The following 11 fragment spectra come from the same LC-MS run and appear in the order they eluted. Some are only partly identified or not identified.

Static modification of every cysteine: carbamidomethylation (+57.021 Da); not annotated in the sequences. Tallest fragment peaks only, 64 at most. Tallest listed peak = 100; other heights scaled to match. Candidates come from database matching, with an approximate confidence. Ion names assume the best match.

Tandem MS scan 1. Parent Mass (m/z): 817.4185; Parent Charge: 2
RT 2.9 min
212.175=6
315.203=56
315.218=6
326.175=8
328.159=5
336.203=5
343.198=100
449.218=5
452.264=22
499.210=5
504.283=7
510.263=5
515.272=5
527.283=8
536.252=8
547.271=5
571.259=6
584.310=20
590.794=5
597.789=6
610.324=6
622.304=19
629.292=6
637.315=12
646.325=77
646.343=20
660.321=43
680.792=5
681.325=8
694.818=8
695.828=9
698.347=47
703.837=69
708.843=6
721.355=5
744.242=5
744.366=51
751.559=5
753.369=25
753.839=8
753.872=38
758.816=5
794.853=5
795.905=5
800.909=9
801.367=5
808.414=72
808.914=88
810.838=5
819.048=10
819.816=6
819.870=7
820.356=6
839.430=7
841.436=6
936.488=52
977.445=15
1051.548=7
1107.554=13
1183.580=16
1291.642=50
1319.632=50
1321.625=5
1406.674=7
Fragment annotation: 315.203 = y3, 452.264 = y4, 610.324 = y6, 839.430 = y8, 936.488 = y9, 1107.554 = y11, 1291.642 = y13, 646.325 = y13^2, 1406.674 = y14, 703.837 = y14^2, 753.369 = y15^2, 343.198 = b3, 527.283 = b5, 584.310 = b6, 698.347 = b7, 1319.632 = b13, 660.321 = b13^2, 708.843 = b14^2, 744.366 = b15^2, 721.355 = y7-17, 637.315 = y13-18^2, 326.175 = b3-17, 510.263 = b5-17, 681.325 = b7-17, 547.271 = b11-18^2, 808.414 = precursor-18^2, 808.914 = precursor-17^2, 753.872 = y15^2 M+1
Top hit: KVDP(+15.99)AGNPTQSAHPAK
Estimated probability: 75%
Lower-ranked matches: none

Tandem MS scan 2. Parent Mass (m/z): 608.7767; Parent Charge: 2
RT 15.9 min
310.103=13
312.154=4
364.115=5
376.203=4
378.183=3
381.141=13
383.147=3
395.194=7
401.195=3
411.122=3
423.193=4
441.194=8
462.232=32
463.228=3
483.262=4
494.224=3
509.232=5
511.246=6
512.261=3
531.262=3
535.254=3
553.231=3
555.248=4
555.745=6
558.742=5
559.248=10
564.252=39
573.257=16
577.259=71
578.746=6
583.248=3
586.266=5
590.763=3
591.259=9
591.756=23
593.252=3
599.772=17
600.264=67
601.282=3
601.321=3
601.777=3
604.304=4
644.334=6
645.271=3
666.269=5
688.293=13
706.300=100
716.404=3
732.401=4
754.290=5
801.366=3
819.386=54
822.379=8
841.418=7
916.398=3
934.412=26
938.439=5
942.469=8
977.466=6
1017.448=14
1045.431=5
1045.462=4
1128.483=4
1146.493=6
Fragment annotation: 462.232 = y4, 577.259 = y5, 706.300 = y6, 819.386 = y7, 934.412 = y8, 1017.448 = y9, 509.232 = y9^2, 573.257 = y10^2, 511.246 = b5, 559.248 = y5-18, 688.293 = y6-18, 401.195 = y7-18^2, 916.398 = y8-18, 1128.483 = y10-17, 564.252 = y10-18^2, 381.141 = b4-17, 494.224 = b5-17, 599.772 = precursor-18^2, 600.264 = precursor-17^2, 312.154 = int(T(-18.01)DL)
Top hit: AQT(-18.01)DLEDSAER
Estimated probability: 90%
Lower-ranked matches: none

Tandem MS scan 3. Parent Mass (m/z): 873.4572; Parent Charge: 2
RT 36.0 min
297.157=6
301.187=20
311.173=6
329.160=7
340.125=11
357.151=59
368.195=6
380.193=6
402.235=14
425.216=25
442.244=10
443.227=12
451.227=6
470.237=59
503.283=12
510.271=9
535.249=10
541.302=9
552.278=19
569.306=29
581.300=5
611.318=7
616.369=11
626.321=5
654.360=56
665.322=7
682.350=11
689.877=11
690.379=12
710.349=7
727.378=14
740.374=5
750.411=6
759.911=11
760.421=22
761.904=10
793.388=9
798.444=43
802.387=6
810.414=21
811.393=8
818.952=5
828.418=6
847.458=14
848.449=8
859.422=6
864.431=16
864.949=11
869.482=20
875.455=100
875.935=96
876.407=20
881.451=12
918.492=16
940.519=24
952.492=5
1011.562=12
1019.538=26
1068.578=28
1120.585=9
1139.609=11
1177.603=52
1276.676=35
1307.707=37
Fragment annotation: 301.187 = y3, 402.235 = y4, 503.283 = y5, 616.369 = y6, 760.421 = y8, 847.458 = y9, 918.492 = y10, 1019.538 = y11, 510.271 = y11^2, 1120.585 = y12, 1177.603 = y13, 1276.676 = y14, 357.151 = b3, 470.237 = b4, 569.306 = b5, 626.321 = b6, 727.378 = b7, 828.418 = b8, 750.411 = y16-18^2, 340.125 = b3-17, 552.278 = b5-17, 710.349 = b7-17, 810.414 = b8-18, 811.393 = b8-17, 881.451 = b9-18, 329.160 = a3, 442.244 = a4, 864.949 = precursor-17^2
Top hit: NNQIVGTTASGSLTTPGK
Estimated probability: 99%
Lower-ranked matches: none

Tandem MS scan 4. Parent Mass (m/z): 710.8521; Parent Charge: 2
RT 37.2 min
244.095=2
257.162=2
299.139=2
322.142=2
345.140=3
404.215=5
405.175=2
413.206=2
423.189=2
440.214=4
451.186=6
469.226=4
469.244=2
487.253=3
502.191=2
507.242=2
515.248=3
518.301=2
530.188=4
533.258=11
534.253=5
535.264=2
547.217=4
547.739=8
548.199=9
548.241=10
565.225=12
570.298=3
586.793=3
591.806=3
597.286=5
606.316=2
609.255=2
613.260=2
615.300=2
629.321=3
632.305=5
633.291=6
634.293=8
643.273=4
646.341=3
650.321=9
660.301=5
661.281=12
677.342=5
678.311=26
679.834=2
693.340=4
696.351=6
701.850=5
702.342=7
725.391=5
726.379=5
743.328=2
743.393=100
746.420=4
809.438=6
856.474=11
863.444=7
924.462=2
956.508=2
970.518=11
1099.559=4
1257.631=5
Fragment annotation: none
Top hit: unassigned

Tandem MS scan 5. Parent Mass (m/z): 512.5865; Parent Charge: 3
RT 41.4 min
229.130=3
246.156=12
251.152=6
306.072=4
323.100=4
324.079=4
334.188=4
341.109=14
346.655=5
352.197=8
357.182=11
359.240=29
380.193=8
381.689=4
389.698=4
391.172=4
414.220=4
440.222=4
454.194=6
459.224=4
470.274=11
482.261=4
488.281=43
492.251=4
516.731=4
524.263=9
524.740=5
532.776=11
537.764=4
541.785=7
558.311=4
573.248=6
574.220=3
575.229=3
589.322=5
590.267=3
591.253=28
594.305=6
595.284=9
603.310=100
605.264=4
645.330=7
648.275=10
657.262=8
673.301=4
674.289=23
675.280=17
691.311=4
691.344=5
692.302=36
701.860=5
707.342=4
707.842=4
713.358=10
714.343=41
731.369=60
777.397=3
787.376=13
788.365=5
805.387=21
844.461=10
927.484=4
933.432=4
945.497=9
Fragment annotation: 246.156 = y2, 359.240 = y3, 488.281 = y4, 603.310 = y5, 731.369 = y6, 844.461 = y7, 945.497 = y8, 541.785 = y9^2, 341.109 = b3, 454.194 = b4, 591.253 = b5, 692.302 = b6, 346.655 = b6^2, 805.387 = b7, 933.432 = b8, 524.740 = b9^2, 229.130 = y2-17, 470.274 = y4-18, 713.358 = y6-18, 714.343 = y6-17, 357.182 = y6-18^2, 414.220 = y7-17^2, 927.484 = y8-18, 532.776 = y9-18^2, 589.322 = y10-18^2, 701.860 = y12-18^2, 323.100 = b3-18, 324.079 = b3-17, 573.248 = b5-18, 574.220 = b5-17, 674.289 = b6-18, 675.280 = b6-17, 787.376 = b7-18, 788.365 = b7-17, 251.152 = int(IH), 334.188 = int(IHT-18), 352.197 = int(IHT)
Top hit: DN(-17.03)QIHTLQDEIAR
Estimated probability: 40%
Lower-ranked matches: DNQ(-17.03)IHTLQDEIAR (prob. 30%)

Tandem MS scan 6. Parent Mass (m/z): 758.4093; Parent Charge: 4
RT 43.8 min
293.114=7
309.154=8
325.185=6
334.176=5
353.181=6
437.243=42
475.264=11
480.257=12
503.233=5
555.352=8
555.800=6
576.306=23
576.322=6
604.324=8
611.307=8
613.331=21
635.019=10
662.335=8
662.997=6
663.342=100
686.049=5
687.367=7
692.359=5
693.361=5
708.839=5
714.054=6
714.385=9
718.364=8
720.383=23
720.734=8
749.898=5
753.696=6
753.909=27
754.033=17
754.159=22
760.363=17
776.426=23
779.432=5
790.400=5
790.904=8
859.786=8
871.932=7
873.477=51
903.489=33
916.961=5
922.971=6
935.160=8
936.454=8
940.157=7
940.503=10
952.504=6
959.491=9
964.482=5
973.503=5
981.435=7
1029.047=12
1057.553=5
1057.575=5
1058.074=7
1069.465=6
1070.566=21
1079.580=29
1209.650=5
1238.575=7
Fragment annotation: 475.264 = y4, 576.306 = y5, 663.342 = y6, 776.426 = y7, 873.477 = y8, 437.243 = y8^2, 613.331 = y12^2, 940.157 = y26^3, 903.489 = b16^2, 635.019 = b17^3, 1029.047 = b19^2, 1079.580 = b20^2, 555.800 = y11-18^2, 604.324 = y12-18^2, 779.432 = b8-17, 1070.566 = b20-18^2, 753.909 = precursor-18^4, 754.159 = precursor-17^4
Top hit: VLLEVQGGKHELHHVEPPGTPLSTT(+27.99)QAK
Estimated probability: 25%
Lower-ranked matches: VLLEVQGGKHELHHVEPPGTPLST(+27.99)TQAK (prob. 10%)

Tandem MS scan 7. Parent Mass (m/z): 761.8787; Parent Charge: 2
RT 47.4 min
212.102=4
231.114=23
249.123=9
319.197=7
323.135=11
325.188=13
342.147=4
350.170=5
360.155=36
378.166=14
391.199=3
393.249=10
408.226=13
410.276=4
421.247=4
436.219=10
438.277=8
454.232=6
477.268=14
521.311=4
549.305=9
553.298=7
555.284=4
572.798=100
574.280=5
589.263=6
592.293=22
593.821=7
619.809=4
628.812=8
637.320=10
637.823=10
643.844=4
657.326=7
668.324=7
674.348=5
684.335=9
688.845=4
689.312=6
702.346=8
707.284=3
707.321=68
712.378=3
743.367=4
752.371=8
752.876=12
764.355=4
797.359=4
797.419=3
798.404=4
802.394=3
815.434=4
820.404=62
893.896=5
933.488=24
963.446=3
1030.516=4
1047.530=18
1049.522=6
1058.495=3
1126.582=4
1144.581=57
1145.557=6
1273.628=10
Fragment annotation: 820.404 = y9, 752.876 = precursor-18^2
Top hit: GGGGGGFRGRGGGGGGFR
Estimated probability: 30%
Lower-ranked matches: TFNQPTIIDYFY selected as M+1 (prob. 10%)

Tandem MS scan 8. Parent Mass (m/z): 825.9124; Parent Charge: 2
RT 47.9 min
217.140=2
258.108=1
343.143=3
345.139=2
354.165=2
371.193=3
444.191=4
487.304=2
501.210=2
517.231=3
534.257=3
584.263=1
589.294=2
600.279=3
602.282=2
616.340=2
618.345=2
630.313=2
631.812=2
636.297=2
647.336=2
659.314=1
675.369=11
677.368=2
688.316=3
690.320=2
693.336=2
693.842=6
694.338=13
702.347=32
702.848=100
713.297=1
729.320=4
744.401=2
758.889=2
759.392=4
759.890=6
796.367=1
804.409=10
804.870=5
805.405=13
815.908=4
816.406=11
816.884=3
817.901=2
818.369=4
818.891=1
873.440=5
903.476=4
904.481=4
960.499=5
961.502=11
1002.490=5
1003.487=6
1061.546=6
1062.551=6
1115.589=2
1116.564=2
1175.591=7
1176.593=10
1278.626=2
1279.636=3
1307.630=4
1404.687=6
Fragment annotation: 487.304 = y4, 616.340 = y5, 744.401 = y6, 873.440 = y7, 1002.490 = y8, 1115.589 = y9, 1278.626 = y10, 258.108 = b2, 371.193 = b3, 534.257 = b4, 647.336 = b5, 354.165 = b3-17, 517.231 = b4-17, 630.313 = b5-17, 815.908 = precursor-18^2, 816.406 = precursor-17^2, 1003.487 = y8 M+1, 1279.636 = y10 M+1
Top hit: QELYLEEQEQAIR selected as M+2
Estimated probability: 90%
Lower-ranked matches: none

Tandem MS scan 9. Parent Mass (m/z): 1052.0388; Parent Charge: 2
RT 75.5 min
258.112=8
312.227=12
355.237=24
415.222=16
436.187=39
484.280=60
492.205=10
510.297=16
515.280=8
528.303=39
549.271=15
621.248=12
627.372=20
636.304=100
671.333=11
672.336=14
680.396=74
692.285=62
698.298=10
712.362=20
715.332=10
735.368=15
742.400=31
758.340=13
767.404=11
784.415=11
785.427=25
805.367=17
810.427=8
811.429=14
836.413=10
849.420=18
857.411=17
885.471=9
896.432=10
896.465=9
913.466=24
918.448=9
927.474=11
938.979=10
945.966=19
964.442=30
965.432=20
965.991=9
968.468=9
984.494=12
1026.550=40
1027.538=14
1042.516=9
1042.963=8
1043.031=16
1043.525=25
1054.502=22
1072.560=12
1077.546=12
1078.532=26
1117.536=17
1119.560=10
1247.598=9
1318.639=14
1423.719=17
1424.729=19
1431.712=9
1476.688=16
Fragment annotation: 549.271 = y4, 636.304 = y5, 735.368 = y6, 849.420 = y7, 964.442 = y8, 1077.546 = y9, 1476.688 = y13, 896.432 = y16^2, 945.966 = y17^2, 312.227 = b3, 528.303 = b5, 627.372 = b6, 742.400 = b7, 913.466 = b9, 1026.550 = b10, 672.336 = y12-18^2, 510.297 = b5-18, 885.471 = a9, 1043.031 = precursor-18^2, 1043.525 = precursor-17^2, 415.222 = int(VTDV)
Top hit: VIVTDVDGNLIDNVSVE(+14.02)CK
Estimated probability: 40%
Lower-ranked matches: none

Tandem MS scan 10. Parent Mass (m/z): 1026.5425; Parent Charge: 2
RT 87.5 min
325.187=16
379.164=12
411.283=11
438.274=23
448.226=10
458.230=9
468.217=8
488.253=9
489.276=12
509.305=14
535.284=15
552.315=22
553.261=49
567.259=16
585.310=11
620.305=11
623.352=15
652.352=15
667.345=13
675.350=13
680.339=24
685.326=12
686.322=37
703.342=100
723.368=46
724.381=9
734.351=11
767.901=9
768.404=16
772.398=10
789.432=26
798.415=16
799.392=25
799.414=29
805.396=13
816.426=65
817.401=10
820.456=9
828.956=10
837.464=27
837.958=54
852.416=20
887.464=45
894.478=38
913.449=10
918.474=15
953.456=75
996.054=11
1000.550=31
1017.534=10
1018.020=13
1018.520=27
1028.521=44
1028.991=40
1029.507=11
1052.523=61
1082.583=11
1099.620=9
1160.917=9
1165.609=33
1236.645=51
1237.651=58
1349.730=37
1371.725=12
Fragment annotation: none
Top hit: none found

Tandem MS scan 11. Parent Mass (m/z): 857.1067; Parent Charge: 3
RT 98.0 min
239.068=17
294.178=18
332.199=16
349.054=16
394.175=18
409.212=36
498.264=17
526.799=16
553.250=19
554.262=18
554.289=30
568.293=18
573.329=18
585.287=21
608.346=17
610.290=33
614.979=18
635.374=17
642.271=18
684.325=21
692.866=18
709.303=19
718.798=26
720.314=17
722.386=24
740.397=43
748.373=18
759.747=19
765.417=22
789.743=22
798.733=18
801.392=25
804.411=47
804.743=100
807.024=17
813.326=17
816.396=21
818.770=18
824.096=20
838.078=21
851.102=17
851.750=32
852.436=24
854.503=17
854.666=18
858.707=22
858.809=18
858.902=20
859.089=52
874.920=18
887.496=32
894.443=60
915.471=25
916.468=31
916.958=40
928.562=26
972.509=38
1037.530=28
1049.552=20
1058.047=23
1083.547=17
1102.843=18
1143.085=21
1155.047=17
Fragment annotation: 928.562 = y9, 765.417 = y14^2, 1083.547 = y19^2, 804.743 = y21^3, 851.102 = precursor-17^3
Top hit: RFVECYIAEQNMVQVAIGIATR selected as M+1
Estimated probability: 25%
Lower-ranked matches: RFVECYIAEQN(+0.98)MVQVAIGIATR (prob. 10%)

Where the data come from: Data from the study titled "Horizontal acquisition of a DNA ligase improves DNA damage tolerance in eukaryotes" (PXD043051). The sample was prepared from Adineta vaga. Conditions of this sample: material: whole animal soluble protein extract. Peptides were generated by digestion with trypsin. The spectra were recorded on timsTOF Pro.